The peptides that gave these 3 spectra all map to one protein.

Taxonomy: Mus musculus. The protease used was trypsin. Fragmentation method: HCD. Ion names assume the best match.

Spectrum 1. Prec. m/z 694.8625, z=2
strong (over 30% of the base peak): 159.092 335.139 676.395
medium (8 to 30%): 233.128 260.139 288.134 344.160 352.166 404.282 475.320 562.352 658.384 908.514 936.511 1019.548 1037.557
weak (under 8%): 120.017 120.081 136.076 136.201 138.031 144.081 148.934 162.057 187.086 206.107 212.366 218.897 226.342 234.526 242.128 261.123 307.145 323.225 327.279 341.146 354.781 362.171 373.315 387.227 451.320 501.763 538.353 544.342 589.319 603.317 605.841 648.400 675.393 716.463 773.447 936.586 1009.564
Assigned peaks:
| m/z | ion |
|---|---|
| 120.081 | Imm-F |
| 136.076 | Imm-Y |
| 159.092 | Imm-W |
| 233.128 | int(PY-CO) |
| 260.139 | int(TW-CO) |
| 261.123 | int(PY) |
| 288.134 | int(TW) |
| 344.160 | int(PYT-H2O) |
| 352.166 | y2 |
| 362.171 | int(PYT) |
| 404.282 | b1 |
| 475.320 | b2 |
| 544.342 | b3-H2O |
| 562.352 | b3 |
| 648.400 | a4 |
| 658.384 | b4-H2O |
| 676.395 | b4 |
| 773.447 | b5 |
| 908.514 | a6 |
| 936.511 | b6 |
| 1009.564 | a7 |
| 1019.548 | b7-H2O |
| 1037.557 | b7 |
Proposed peptide: (+304.21)-VASNPYTWF (confidence 0.99)

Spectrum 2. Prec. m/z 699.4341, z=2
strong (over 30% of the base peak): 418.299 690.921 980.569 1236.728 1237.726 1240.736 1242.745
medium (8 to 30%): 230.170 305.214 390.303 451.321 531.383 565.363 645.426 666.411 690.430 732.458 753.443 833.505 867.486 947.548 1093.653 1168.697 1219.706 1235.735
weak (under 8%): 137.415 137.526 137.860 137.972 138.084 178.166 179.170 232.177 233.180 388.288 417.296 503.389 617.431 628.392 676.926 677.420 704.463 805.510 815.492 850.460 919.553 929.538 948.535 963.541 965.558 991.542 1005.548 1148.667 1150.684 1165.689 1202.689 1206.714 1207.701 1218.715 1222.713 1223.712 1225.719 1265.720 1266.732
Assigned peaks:
| m/z | ion |
|---|---|
| 305.214 | intact tag |
| 390.303 | a1 |
| 418.299 | b1 |
| 451.321 | y1 |
| 503.389 | a2 |
| 531.383 | b2 |
| 565.363 | y2 |
| 617.431 | a3 |
| 645.426 | b3 |
| 666.411 | y3 |
| 690.430 | precursor-H2O^2 |
| 690.921 | precursor-NH3^2 |
| 704.463 | a4 |
| 732.458 | b4 |
| 753.443 | y4 |
| 805.510 | a5 |
| 815.492 | b5-H2O |
| 833.505 | b5 |
| 850.460 | y5-NH3 |
| 867.486 | y5 |
| 919.553 | a6 |
| 929.538 | b6-H2O |
| 947.548 | b6 |
| 963.541 | y6-NH3 |
| 980.569 | y6 |
Proposed peptide: (+304.21)-LLNSTNK(+304.21) (confidence 0.99)

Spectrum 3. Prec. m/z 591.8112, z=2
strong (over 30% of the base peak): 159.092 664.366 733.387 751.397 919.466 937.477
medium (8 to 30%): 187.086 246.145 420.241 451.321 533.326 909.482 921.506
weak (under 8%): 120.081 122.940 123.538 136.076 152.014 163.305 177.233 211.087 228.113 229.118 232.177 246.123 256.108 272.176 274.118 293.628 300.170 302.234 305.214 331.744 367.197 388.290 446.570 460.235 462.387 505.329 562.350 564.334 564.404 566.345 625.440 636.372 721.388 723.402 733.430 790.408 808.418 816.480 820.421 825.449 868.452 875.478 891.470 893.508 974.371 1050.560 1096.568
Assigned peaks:
| m/z | ion |
|---|---|
| 159.092 | Imm-W |
| 229.118 | y2-NH3 |
| 246.123 | int(SW-CO) |
| 246.145 | y2 |
| 256.108 | int(SW-H2O) |
| 272.176 | int(WI-CO) |
| 274.118 | int(SW) |
| 300.170 | int(WI) |
| 305.214 | intact tag |
| 420.241 | b1 |
| 505.329 | a2 |
| 533.326 | b2 |
| 636.372 | a3 |
| 664.366 | b3 |
| 723.402 | a4 |
| 733.387 | b4-H2O |
| 751.397 | b4 |
| 909.482 | a5 |
| 919.466 | b5-H2O |
| 937.477 | b5 |
| 1050.560 | b6 |
Proposed peptide: (+304.21)-DLMSWIN (confidence 0.98)

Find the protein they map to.
Spectrin alpha chain, non-erythrocytic 1 (Sptan1, P16546).